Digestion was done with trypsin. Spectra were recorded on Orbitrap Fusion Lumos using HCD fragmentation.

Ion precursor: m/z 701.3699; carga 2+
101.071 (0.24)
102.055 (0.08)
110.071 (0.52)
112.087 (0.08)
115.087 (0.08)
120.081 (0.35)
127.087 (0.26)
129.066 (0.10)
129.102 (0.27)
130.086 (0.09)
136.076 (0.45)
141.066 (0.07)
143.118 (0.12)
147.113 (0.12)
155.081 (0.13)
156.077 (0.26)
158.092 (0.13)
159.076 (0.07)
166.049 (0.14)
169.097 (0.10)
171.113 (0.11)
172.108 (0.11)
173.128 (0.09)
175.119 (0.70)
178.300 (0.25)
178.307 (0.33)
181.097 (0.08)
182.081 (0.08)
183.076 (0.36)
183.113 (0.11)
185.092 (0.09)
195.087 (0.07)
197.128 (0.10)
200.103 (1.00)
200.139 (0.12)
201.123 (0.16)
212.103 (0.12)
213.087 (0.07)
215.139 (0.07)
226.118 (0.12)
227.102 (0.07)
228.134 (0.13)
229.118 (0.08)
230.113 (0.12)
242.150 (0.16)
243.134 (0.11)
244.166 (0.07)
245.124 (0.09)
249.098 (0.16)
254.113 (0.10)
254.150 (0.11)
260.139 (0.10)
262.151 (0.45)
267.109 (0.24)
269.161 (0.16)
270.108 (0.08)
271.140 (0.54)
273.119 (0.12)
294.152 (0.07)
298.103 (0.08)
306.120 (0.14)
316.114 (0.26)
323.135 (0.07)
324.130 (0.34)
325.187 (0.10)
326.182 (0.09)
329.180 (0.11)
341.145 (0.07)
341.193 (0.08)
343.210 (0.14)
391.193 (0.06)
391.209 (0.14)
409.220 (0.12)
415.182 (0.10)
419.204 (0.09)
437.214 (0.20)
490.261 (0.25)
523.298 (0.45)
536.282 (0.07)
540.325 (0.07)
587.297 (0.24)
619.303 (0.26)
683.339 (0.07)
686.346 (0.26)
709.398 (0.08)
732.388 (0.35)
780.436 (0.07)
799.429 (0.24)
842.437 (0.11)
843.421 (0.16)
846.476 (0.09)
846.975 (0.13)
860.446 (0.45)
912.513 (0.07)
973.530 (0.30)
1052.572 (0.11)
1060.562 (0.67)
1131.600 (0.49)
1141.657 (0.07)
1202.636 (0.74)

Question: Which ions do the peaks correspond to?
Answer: 101.071 -> imm(Q), 102.055 -> imm(E), 112.087 -> imm(R-17), 158.092 -> y1-17, 172.108 -> a2, 175.119 -> y1, 183.076 -> b2-17, 200.103 -> b2, 212.103 -> int AAS-18, 230.113 -> int AAS, 245.124 -> y2-17, 254.113 -> b3-17, 262.151 -> y2, 271.140 -> b3, 329.180 -> int SLQ, 391.193 -> y3, 490.261 -> y4, 619.303 -> y5, 732.388 -> y6, 842.437 -> y7-18, 843.421 -> y7-17, 860.446 -> y7, 973.530 -> y8, 1060.562 -> y9, 1131.600 -> y10, 1202.636 -> y11

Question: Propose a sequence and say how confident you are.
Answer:
* AQAASLQLEVESR	almost certain

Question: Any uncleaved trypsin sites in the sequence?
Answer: Zero.

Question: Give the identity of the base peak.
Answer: The ion b2 accounts for m/z 200.103: the first 2 residues (AQ), charge 1+.

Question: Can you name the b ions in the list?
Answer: b2 and b3.

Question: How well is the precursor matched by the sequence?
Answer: Referenced to the computed m/z of 701.3703, the error is -0.5 ppm.